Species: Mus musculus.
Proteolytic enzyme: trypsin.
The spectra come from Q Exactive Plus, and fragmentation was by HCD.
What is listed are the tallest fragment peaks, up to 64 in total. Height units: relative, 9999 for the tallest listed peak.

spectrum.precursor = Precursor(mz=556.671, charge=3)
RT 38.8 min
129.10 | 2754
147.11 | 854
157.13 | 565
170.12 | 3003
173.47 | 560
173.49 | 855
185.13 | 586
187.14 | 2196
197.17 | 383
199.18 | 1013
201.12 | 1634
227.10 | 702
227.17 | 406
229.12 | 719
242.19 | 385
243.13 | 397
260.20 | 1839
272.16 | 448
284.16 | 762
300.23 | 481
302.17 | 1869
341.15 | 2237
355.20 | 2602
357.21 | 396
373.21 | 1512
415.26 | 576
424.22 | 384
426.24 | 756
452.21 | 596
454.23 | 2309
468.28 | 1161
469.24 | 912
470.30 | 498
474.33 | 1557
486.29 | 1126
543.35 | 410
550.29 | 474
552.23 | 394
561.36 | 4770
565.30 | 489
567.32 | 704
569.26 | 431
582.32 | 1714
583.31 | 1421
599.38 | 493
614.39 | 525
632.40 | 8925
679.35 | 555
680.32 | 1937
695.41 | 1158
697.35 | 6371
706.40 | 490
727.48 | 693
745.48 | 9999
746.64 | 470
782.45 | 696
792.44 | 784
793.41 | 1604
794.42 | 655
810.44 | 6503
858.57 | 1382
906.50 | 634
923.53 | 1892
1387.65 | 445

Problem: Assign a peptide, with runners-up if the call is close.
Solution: DLKPENLLLASK(hib)LK (prob. 90%)

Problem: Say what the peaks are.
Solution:
  129.10 y1-H2O
  147.11 y1
  157.13 internal LA-CO
  185.13 internal LA
  199.18 internal LL-CO
  201.12 a2
  227.10 internal PE
  227.17 internal LL
  229.12 b2
  242.19 y2-H2O
  260.20 y2
  272.16 internal LAS
  284.16 internal SK(hib)-H2O
  302.17 internal SK(hib)
  341.15 internal PEN
  355.20 internal KPE
  357.21 b3
  373.21 internal ASK(hib)
  415.26 internal SK(hib)L
  454.23 internal PENL
  468.28 internal LKPE
  469.24 internal KPEN
  474.33 y3
  486.29 internal LASK(hib)
  543.35 y9²⁺
  561.36 y4
  565.30 b5-H2O
  567.32 internal PENLL
  583.31 b5
  614.39 y5-H2O
  632.40 y5
  679.35 b6-H2O
  680.32 b6-NH3
  697.35 b6
  727.48 y6-H2O
  745.48 y6
  782.45 a7
  792.44 b7-H2O
  793.41 b7-NH3
  810.44 b7
  858.57 y7
  906.50 b8-NH3
  923.53 b8

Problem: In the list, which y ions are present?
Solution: y1, y2, y3, y4, y5, y6, y7 and y9.

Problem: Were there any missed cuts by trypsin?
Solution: No site was missed.

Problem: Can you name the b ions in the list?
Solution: b2, b3, b5, b6, b7 and b8.